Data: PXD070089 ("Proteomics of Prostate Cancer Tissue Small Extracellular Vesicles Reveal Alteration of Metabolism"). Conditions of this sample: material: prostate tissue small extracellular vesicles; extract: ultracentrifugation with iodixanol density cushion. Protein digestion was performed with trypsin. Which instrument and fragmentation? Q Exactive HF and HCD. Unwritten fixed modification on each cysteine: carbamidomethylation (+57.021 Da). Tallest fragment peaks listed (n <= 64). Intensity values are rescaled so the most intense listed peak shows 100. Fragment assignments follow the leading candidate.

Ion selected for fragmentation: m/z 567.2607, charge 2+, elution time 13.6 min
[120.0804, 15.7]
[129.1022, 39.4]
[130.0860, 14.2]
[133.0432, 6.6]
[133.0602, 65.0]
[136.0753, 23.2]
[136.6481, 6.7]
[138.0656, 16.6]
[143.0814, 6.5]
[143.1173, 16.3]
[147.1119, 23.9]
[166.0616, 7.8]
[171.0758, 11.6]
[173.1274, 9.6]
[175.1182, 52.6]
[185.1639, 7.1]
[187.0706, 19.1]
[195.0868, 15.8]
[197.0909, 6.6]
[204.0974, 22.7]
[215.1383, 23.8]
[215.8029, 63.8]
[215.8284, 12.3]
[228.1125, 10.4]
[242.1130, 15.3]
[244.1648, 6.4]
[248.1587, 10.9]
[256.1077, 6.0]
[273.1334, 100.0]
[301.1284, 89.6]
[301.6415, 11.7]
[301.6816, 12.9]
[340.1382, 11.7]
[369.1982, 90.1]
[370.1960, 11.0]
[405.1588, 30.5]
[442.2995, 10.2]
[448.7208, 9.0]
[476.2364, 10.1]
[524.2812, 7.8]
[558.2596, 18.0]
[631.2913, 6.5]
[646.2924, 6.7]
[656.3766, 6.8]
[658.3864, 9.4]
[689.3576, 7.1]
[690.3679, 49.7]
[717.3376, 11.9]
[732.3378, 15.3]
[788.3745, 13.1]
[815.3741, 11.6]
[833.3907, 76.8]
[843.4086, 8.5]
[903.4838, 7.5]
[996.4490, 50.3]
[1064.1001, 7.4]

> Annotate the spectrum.
ion	m/z
y_1	175.1182
y_3	369.1982
y_5	631.2913
y_6	732.3378
y_7	833.3907
y_8	996.4490
b_2	301.1284
y_7-H2O	815.3741
a_2	273.1334
internal GH	195.0868
Imm-F	120.0804
Imm-Y	136.0753

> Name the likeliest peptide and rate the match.
HYTTFDGHR, probability 0.99

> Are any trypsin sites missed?
Count: 0.

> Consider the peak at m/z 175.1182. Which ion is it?
Peak m/z 175.1182 -> y_1: the last residue (R), charge 1+.

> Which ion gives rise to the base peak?
The signal at m/z 273.1334 is annotated a_2: the first 2 residues (HY), charge 1+, minus CO.

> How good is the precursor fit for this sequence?
By calculation the m/z is 567.2598, which means an error of +1.6 ppm.